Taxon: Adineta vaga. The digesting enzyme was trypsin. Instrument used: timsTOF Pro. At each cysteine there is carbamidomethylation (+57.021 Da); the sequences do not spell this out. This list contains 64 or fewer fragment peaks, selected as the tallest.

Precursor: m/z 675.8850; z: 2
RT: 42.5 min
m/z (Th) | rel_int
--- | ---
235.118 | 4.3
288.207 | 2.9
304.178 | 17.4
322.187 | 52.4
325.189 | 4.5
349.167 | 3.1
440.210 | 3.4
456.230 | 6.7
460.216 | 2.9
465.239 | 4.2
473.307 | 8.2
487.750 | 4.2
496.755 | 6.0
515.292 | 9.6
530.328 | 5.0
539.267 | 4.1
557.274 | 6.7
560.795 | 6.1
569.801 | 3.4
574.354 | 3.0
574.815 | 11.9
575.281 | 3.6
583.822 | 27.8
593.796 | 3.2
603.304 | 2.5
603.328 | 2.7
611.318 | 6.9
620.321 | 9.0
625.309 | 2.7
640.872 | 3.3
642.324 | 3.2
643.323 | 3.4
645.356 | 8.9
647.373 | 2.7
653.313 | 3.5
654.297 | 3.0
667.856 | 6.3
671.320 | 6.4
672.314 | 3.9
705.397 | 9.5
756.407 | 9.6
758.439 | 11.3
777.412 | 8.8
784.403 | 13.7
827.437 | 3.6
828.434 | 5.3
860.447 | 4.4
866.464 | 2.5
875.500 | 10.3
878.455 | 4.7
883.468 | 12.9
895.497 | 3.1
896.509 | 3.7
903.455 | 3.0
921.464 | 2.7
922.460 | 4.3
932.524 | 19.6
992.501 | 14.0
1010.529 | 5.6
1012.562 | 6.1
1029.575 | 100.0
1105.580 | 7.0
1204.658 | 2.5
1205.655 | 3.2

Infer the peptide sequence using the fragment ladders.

The precursor has m/z 675.8850 and charge 2+, which gives a neutral mass of 1349.755 Da.

y series, C-terminal residue first, counted from water plus a proton (19.018):
y? 473.307: +454.289 = an unassigned stretch
y? 574.354: +101.047 = T
y? 705.397: +131.043 = M
y? 875.500: +170.103 = a gap that could be A + V, or G + L/I
y? 932.524: +57.024 = G
y? 1029.575: +97.051 = P
Delta (MH+ - last y): 321.19 = an unassigned stretch

b series, read from the N-terminus, beginning at a proton (1.007):
b? 322.187: +321.180 = an unassigned stretch
b? 777.412: +455.225 = an unassigned stretch
b? 878.455: +101.043 = T
b? 992.501: +114.046 = N
b? 1105.580: +113.079 = L/I
b? 1204.658: +99.078 = V
Whole peptide (MH+, less water) minus the last b ion: 128.09 = K

Sequence with mass gaps: [321.180]PG[170.103]MTNLVK. L = Leu or Ile.

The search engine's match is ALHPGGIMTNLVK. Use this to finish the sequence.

Gap 321.180 -> ALH (321.180)
Gap 170.103 -> GI (170.106)
The whole peptide comes to 1349.749 Da, against 1349.755 measured.

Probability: 99%
Peak labels: 473.307 [y4]; 574.354 [y5]; 705.397 [y6]; 875.500 [y8]; 932.524 [y9]; 1029.575 [y10]; 515.292 [y10^2]; 583.822 [y11^2]; 322.187 [b3]; 777.412 [b8]; 878.455 [b9]; 992.501 [b10]; 496.755 [b10^2]; 1105.580 [b11]; 1204.658 [b12]; 1012.562 [y10-NH3]; 574.815 [y11-H2O^2]; 304.178 [b3-H2O]; 860.447 [b9-H2O]; 487.750 [b10-H2O^2]; 235.118 [int HP]; 325.189 [int PGGI]; 456.230 [int PGGIM]; 557.274 [int PGGIMT]; 1205.655 [b12 isotope]